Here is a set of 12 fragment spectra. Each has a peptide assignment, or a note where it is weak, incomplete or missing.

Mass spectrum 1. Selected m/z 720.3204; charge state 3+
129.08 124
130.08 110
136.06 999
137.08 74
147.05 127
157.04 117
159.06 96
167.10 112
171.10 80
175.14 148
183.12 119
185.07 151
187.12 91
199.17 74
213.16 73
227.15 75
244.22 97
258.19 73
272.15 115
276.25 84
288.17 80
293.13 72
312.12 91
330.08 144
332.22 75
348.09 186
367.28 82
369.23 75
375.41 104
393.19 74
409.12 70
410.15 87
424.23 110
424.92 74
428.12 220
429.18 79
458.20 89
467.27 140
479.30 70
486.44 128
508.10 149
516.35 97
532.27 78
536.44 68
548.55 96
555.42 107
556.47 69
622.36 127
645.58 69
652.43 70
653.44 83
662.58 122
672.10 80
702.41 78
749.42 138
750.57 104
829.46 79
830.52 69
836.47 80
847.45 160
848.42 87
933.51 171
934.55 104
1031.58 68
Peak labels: {"147.05": "y1 +K", "276.25": "y2 +E", "486.44": "y4 +PI", "653.44": "y5 +S[Phospho]", "847.45": "y7 +PP", "1031.58": "y9 +PS", "369.23": "b4", "258.19": "y2-H2O", "555.42": "y5-H3PO4", "652.43": "y6-H3PO4", "749.42": "y7-H3PO4", "829.46": "y7-H2O", "836.47": "y8-H3PO4", "183.12": "b2-H2O", "479.30": "b5-H2O", "332.22": "b7-H3PO4^2+"}
What it could be: {"LSPAKS[Phospho]PSLS[Phospho]PSPPS[Phospho]PIEK": 0.40, "LS[Phospho]PAKSPSLS[Phospho]PSPPS[Phospho]PIEK": 0.30, "LS[Phospho]PAKS[Phospho]PSLSPSPPS[Phospho]PIEK": 0.15, "LSPAKSPS[Phospho]LS[Phospho]PSPPS[Phospho]PIEK": 0.05}
Protein: Microtubule-associated protein 1B (Map1b, P14873); Protein's organism: Mus musculus

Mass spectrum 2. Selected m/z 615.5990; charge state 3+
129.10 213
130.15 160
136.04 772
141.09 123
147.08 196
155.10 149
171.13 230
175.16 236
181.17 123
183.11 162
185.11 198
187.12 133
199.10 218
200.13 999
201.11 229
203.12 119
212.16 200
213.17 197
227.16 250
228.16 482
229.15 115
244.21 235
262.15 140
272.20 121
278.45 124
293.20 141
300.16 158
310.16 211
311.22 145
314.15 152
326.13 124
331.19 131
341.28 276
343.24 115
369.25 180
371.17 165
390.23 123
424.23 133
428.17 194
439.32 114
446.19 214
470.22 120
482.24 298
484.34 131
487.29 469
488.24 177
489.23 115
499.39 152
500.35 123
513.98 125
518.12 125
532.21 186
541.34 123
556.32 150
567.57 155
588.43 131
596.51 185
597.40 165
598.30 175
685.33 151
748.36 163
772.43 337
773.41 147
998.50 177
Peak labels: {"175.16": "y1 +R", "262.15": "y2 +S", "390.23": "y3 +Q", "487.29": "y4 +P", "228.16": "b2 +NI", "341.28": "b3 +L", "596.51": "b10^2+", "470.22": "y4-NH3", "556.32": "y5-H3PO4", "685.33": "y6-H3PO4", "772.43": "y7-H3PO4", "998.50": "y9-H3PO4", "439.32": "b8-H3PO4^2+", "200.13": "a2", "244.21": "y2-H2O or y4^2+", "773.41": "y7-H3PO4 M+1"}
What it could be: {"NILVQT[Phospho]PESES[Phospho]PQSR": 0.98}
Precursor error: -0.1 ppm; Share of listed intensity explained: 34%; Protein: E3 ubiquitin-protein ligase TRIM9 (Trim9, Q8C7M3); Protein's organism: Mus musculus

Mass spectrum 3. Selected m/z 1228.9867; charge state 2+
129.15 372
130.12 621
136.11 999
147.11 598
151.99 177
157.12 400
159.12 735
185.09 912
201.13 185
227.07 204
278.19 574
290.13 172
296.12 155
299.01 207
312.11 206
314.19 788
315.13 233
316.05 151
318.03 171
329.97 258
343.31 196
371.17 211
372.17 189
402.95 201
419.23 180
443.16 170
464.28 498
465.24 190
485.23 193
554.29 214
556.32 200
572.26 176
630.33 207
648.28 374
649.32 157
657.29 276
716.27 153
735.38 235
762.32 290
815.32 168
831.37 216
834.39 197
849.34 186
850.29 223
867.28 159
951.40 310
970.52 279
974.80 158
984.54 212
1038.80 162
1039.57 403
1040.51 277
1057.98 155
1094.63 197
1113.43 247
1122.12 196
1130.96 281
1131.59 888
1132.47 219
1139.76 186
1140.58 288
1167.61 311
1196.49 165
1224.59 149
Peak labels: {"147.11": "y1 +K", "278.19": "y2 +M", "464.28": "y3 +W", "867.28": "y7", "185.09": "b2 +IA", "314.19": "b3 +E", "556.32": "b5 +LE", "970.52": "b8 +EER", "129.15": "y1-H2O", "130.12": "y1-NH3", "648.28": "y5-H2O", "762.32": "y6-H2O", "849.34": "y7-H2O", "296.12": "b3-H2O", "1039.57": "b9-H3PO4", "1167.61": "b10-H3PO4", "1224.59": "b11-H3PO4", "157.12": "a2", "657.29": "a6", "951.40": "y15^2+ or y8-NH3", "159.12": "imm. W", "465.24": "y3 M+1", "1040.51": "b9-H3PO4 M+1"}
What it could be: {"IAELEEERS[Phospho]QGS[Phospho]TSNSDWMK": 0.40, "IAELEEERS[Phospho]QGST[Phospho]SNSDWMK": 0.35, "IAELEEERS[Phospho]QGSTSNS[Phospho]DWMK": 0.10, "IAELEEERS[Phospho]QGSTS[Phospho]NSDWMK": 0.05}
Protein: Microtubule-associated protein 1B (Map1b, P14873); Protein's organism: Mus musculus

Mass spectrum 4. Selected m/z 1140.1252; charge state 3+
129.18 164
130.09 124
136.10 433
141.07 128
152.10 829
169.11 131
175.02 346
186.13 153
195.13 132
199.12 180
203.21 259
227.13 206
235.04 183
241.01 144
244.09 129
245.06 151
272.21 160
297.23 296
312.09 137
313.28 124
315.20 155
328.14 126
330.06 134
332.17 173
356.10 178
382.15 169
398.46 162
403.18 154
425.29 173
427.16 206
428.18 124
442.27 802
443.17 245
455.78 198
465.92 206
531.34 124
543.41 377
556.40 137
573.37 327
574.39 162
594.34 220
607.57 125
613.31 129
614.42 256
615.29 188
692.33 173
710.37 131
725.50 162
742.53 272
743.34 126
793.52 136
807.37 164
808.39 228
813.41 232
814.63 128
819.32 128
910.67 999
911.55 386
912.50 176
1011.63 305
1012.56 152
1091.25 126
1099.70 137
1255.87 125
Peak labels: none
What it could be: unidentified

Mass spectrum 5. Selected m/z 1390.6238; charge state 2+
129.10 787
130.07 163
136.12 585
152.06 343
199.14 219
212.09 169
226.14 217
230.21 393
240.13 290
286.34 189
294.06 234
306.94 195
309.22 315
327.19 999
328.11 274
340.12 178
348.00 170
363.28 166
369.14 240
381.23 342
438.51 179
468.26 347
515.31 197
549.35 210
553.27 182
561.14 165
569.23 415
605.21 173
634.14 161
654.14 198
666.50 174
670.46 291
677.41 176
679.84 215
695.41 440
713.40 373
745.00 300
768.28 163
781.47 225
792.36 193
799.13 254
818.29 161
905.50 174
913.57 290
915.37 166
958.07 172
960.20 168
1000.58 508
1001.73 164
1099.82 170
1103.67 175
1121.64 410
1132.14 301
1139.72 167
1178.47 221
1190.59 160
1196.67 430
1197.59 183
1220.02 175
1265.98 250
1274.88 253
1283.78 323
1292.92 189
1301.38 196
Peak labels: {"294.06": "y2 +FK", "381.23": "y3 +S", "468.26": "y4 +S", "569.23": "y5 +T", "670.46": "y6 +T", "913.57": "y8 +NE", "1000.58": "y9 +S", "1196.67": "y11 +PV", "713.40": "b6", "129.10": "y1-H2O", "363.28": "y3-H2O", "240.13": "b2-H2O", "369.14": "b3-H2O", "695.41": "b6-H2O", "905.50": "b8-H2O", "1121.64": "b10-H3PO4", "230.21": "a2", "781.47": "y14^2+ or y7-H2O", "792.36": "b7-H2O or b14-H3PO4^2+", "1001.73": "y9 M+1", "1197.59": "y11 M+1"}
What it could be: {"EKEPTKPLES[Phospho]PTS[Phospho]PVSNETTSSFK": 0.55, "EKEPTKPLES[Phospho]PT[Phospho]SPVSNETTSSFK": 0.20, "EKEPTKPLESPT[Phospho]S[Phospho]PVSNETTSSFK": 0.20}
Protein: A-kinase anchor protein 12 (Akap12, Q9WTQ5); Protein's organism: Mus musculus

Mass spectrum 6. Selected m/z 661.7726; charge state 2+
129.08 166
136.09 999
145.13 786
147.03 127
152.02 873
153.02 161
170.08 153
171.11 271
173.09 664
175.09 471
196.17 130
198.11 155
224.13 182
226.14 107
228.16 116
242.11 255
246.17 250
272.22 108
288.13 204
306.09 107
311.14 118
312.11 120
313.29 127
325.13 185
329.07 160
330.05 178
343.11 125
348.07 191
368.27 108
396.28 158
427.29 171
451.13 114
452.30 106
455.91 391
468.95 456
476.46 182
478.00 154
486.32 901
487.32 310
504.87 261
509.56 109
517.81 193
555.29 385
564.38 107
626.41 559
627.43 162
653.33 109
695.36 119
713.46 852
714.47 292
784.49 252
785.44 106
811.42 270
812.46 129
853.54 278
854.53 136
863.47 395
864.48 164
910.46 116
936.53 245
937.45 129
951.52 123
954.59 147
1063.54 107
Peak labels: {"175.09": "y1 +R", "288.13": "y2 +L", "486.32": "y4 +PT", "653.33": "y5 +S[Phospho]", "811.42": "y7 +SA", "173.09": "b2 +TA", "555.29": "y5-H3PO4", "626.41": "y6-H3PO4", "713.46": "y7-H3PO4", "784.49": "y8-H3PO4", "951.52": "y9-H3PO4", "343.11": "b4-H3PO4", "145.13": "a2", "246.17": "a3", "487.32": "y4 M+1", "627.43": "y6-H3PO4 M+1", "714.47": "y7-H3PO4 M+1", "785.44": "y8-H3PO4 M+1", "812.46": "y7 M+1"}
What it could be: {"TATS[Phospho]ASAS[Phospho]PTLR": 0.65, "TAT[Phospho]SASAS[Phospho]PTLR": 0.30}
Protein: Auxilin (Dnajc6, Q80TZ3); Protein's organism: Mus musculus

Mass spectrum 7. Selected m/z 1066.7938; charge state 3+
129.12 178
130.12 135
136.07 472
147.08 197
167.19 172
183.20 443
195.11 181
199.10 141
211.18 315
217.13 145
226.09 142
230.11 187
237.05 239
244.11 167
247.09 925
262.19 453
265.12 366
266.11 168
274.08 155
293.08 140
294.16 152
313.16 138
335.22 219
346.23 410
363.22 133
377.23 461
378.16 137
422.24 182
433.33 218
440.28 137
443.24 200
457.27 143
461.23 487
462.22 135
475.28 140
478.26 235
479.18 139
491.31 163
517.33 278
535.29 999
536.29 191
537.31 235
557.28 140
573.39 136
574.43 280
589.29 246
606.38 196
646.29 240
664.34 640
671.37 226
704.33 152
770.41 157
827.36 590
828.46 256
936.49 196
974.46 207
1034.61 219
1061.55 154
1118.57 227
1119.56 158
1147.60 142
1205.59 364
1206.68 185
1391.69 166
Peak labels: {"147.08": "y1 +K", "262.19": "y2 +D", "377.23": "y3 +D", "478.26": "y4 +T", "535.29": "y5 +G", "664.34": "y6 +E", "827.36": "y7 +Y", "974.46": "y8 +F", "1061.55": "y9 +S", "1118.57": "y10 +G", "1205.59": "y11 +S", "1391.69": "y13 +GE", "265.12": "b2 +YT", "461.23": "b4 +VP", "574.43": "b5 +L", "671.37": "b6 +P", "1034.61": "b9 +S[Phospho]PV", "129.12": "y1-H2O", "646.29": "y6-H2O", "247.09": "b2-H2O", "346.23": "b3-H2O", "443.24": "b4-H2O", "936.49": "b9-H3PO4", "433.33": "a4", "136.07": "imm. Y", "378.16": "y3 M+1", "462.22": "b4 M+1", "536.29": "y5 M+1", "828.46": "y7 M+1", "1119.56": "y10 M+1", "1206.68": "y11 M+1"}
What it could be: {"YTVPLPS[Phospho]PVQDSENLSGESGSFYEGTDDK": 0.50, "YTVPLPSPVQDSENLS[Phospho]GESGSFYEGTDDK": 0.35, "YTVPLPSPVQDS[Phospho]ENLSGESGSFYEGTDDK": 0.10}
Protein: Microtubule-associated protein 2 (Map2, P20357); Protein's organism: Mus musculus

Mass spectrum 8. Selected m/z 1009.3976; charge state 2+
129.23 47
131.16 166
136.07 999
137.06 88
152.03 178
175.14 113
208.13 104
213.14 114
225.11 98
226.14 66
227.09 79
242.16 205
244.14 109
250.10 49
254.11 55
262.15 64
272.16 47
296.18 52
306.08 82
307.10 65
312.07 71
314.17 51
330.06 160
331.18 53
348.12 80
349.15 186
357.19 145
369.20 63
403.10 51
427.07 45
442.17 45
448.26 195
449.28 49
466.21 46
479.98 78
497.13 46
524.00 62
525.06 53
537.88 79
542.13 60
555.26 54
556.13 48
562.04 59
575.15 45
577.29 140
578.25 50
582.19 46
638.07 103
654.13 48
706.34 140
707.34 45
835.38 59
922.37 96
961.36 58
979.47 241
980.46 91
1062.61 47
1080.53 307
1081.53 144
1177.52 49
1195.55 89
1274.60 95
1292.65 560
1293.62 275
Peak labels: {"175.14": "y1 +R", "262.15": "y2 +S", "349.15": "y3 +S", "448.26": "y4 +V", "577.29": "y5 +E", "706.34": "y6 +E", "835.38": "y7 +E", "922.37": "y8 +S", "979.47": "y9 +G", "1080.53": "y10 +T", "1195.55": "y11 +D", "1292.65": "y12 +P", "242.16": "b2 +LQ", "357.19": "b3 +D", "244.14": "y2-H2O", "961.36": "y9-H2O", "1062.61": "y10-H2O", "1177.52": "y11-H2O", "1274.60": "y12-H2O", "225.11": "b2-NH3", "449.28": "y4 M+1", "578.25": "y5 M+1", "707.34": "y6 M+1", "980.46": "y9 M+1", "1081.53": "y10 M+1", "1293.62": "y12 M+1"}
What it could be: {"LQDS[Phospho]SDPDTGSEEEVSSR": 0.65, "LQDSS[Phospho]DPDTGSEEEVSSR": 0.35}
Protein: Rho guanine nucleotide exchange factor 2 (Arhgef2, Q60875); Protein's organism: Mus musculus

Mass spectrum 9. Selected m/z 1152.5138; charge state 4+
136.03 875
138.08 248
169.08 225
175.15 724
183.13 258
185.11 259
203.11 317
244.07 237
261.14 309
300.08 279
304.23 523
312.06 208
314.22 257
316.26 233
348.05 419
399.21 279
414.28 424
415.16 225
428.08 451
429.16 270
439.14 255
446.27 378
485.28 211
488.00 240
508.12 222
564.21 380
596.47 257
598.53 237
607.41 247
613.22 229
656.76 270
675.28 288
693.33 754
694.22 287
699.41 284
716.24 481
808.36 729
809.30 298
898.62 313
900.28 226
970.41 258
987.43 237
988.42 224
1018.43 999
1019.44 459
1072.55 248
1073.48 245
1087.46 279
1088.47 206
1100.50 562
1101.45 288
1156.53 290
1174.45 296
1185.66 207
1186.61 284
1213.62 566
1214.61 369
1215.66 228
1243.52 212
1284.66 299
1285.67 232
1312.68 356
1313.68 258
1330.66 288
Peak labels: none
What it could be: no peptide assigned

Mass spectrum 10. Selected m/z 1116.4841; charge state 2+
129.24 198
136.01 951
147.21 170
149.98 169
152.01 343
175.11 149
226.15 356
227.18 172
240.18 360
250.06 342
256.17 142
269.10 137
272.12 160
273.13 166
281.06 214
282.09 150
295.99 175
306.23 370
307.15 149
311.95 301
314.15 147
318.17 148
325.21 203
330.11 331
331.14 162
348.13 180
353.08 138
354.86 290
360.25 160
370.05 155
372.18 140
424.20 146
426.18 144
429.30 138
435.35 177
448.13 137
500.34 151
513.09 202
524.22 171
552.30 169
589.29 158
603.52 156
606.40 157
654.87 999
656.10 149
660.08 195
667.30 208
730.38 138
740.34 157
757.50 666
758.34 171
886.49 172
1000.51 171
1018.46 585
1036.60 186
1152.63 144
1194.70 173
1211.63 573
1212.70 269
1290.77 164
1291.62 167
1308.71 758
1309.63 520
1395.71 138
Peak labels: {"175.11": "y1 +R", "360.25": "y3 +GQ", "589.29": "y6 +AAS", "757.50": "y8 +PA", "886.49": "y9 +E", "1000.51": "y10 +N", "1211.63": "y13 +PGG", "606.40": "y13^2+", "1308.71": "y14 +P", "654.87": "y14^2+", "1395.71": "y15 +S", "429.30": "y4-H2O", "500.34": "y5-H2O", "740.34": "y8-NH3", "1194.70": "y13-NH3", "1290.77": "y14-H2O", "1291.62": "y14-NH3", "240.18": "b3-H2O", "513.09": "b6-H3PO4", "758.34": "y8 M+1", "1212.70": "y13 M+1", "1309.63": "y14 M+1"}
What it could be: {"ASVAS[Phospho]DPESPPGGNEPAAASGQR": 0.70, "AS[Phospho]VASDPESPPGGNEPAAASGQR": 0.20, "ASVASDPES[Phospho]PPGGNEPAAASGQR": 0.05}
Protein: mRNA cap guanine-N(7) methyltransferase (Rnmt, Q9D0L8); Protein's organism: Mus musculus

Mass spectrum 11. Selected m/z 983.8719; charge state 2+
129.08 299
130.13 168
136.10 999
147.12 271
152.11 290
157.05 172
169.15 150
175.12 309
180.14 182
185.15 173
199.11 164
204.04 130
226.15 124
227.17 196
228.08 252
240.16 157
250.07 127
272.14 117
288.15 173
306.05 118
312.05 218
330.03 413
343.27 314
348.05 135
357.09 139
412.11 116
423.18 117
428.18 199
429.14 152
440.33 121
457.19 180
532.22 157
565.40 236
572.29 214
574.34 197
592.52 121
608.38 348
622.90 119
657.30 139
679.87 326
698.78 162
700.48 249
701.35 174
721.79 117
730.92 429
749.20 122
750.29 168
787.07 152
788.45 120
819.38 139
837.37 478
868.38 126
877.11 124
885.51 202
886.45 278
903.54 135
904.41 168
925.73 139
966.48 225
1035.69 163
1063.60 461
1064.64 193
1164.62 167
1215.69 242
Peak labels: {"175.12": "y1 +R", "288.15": "y2 +L", "572.29": "y6", "700.48": "y7 +Q", "837.37": "y8 +H", "966.48": "y9 +E", "1063.60": "y10 +P", "622.90": "y11^2+ +T[Phospho]", "157.05": "y1-H2O", "440.33": "y4-H2O", "657.30": "y12-H3PO4^2+", "228.08": "b3-H2O", "357.09": "b4-H2O", "1064.64": "y10 M+1"}
What it could be: {"SASET[Phospho]S[Phospho]T[Phospho]PEHQGGGLLR": 0.50, "S[Phospho]ASETS[Phospho]T[Phospho]PEHQGGGLLR": 0.25, "SAS[Phospho]ETS[Phospho]T[Phospho]PEHQGGGLLR": 0.05, "something unlisted": 0.20}
Protein: Fibronectin type III domain-containing protein 5 (Fndc5, Q8K4Z2); Protein's organism: Mus musculus

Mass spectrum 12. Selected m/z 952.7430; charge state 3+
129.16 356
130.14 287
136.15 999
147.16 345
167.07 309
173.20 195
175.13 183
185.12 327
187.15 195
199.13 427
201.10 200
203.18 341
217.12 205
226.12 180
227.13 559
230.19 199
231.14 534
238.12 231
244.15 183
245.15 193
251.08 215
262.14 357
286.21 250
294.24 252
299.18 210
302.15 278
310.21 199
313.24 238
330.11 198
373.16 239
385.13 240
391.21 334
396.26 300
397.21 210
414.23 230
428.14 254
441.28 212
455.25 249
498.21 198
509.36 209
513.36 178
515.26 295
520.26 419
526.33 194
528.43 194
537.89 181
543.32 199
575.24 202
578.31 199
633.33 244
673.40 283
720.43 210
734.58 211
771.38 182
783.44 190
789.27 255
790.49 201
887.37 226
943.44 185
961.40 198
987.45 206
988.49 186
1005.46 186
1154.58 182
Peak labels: {"147.16": "y1 +K", "262.14": "y2 +D", "391.21": "y3 +E", "520.26": "y4 +E", "633.33": "y5 +L", "720.43": "y6 +S", "887.37": "y7 +S[Phospho]", "543.32": "y9^2+ +PT", "231.14": "b2 +TE", "302.15": "b3 +A", "129.16": "y1-H2O", "244.15": "y2-H2O", "245.15": "y2-NH3", "373.16": "y3-H2O", "987.45": "y9-H3PO4", "385.13": "b4-H2O", "961.40": "b9-H2O", "203.18": "a2", "673.40": "a7", "1154.58": "y10-H3PO4 or y21-H2O^2+", "136.15": "imm. Y"}
What it could be: {"TEATQGLDYVPSAGTIS[Phospho]PTS[Phospho]SLEEDK": 0.35, "TEATQGLDYVPS[Phospho]AGTIS[Phospho]PTSSLEEDK": 0.10, "TEATQGLDYVPS[Phospho]AGTISPTS[Phospho]SLEEDK": 0.05, "TEAT[Phospho]QGLDYVPSAGTIS[Phospho]PTSSLEEDK": 0.05, "something unlisted": 0.45}

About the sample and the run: Sample: Mus musculus. The instrument in this experiment was Orbitrap Fusion Lumos. Fragment masses are of low resolution, good to about 0.5 m/z.